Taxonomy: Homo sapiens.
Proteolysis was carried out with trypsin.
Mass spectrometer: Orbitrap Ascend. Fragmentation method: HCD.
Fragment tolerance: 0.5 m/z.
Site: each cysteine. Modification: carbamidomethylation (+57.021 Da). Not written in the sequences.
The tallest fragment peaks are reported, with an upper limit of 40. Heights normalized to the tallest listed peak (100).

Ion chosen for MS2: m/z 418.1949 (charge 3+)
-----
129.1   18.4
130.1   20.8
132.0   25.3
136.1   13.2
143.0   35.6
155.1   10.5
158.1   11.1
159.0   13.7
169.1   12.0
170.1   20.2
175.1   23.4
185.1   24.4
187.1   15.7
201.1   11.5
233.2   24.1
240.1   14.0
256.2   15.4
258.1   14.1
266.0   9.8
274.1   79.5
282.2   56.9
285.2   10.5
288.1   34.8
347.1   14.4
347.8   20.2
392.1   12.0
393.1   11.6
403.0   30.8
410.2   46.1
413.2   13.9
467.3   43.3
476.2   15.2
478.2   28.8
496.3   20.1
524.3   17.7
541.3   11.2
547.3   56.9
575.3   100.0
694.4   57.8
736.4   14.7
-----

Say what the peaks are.
imm W = 159.0, y1 = 185.1, a2 or y4 2+ = 274.1, y2 = 282.2, y5 2+ = 347.8, y3 = 410.2, b6-H2O 2+ or b3-H2O = 413.2, y7 2+ = 476.2, y4 = 547.3, y5 = 694.4

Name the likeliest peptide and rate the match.
#1 DWEQFHQPR[Label:13C(6)15N(4)] [99%]

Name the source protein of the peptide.
dCTP pyrophosphatase 1 (DCTPP1, Q9H773), residues 46 to 54.

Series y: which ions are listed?
y1, y2, y3, y4, y5 and y7.

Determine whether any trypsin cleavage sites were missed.
It has none.

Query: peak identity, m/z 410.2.
Peak at m/z 410.2, assigned y3: the last 3 residues (QPR), charge 1+.